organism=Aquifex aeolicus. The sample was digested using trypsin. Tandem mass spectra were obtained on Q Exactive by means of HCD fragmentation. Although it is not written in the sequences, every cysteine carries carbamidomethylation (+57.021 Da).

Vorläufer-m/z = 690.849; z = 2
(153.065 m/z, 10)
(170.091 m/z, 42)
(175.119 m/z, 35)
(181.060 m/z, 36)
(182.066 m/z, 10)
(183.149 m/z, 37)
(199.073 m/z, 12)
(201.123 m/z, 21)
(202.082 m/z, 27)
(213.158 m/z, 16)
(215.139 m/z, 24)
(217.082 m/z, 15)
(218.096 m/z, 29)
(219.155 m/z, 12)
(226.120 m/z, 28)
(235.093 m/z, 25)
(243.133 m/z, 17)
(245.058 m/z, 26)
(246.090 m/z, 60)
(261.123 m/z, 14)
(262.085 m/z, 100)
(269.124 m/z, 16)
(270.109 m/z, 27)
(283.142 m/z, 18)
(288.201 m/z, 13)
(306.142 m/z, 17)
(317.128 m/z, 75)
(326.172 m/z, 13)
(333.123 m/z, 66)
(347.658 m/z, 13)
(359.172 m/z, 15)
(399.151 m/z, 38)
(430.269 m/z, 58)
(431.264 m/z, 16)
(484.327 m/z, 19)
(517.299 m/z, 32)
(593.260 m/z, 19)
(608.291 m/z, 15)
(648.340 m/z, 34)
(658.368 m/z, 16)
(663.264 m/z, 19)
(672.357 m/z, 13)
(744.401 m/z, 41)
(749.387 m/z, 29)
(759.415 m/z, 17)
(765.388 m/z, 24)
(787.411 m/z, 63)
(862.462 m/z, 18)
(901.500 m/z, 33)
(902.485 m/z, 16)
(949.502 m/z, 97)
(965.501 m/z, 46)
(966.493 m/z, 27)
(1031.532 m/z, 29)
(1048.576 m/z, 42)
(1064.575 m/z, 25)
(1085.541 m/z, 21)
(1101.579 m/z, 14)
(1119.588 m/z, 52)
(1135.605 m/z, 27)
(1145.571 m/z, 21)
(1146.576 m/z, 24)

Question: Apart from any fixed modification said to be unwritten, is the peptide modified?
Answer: Yes, it has oxidation on M2.

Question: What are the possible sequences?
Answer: NM(+15.99)AVSLTMSPSVK - 98%

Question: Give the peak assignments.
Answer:
m/z 262.09: b2+
m/z 949.50: y9+
m/z 333.12: b3+
m/z 430.27: y4+
m/z 1048.58: y10+
m/z 648.34: y6+
m/z 517.30: y5+
m/z 1031.53: y10-NH3+
m/z 749.39: y7+
m/z 245.06: b2-NH3+
m/z 862.46: y8+
m/z 269.12: b3-CH4SO+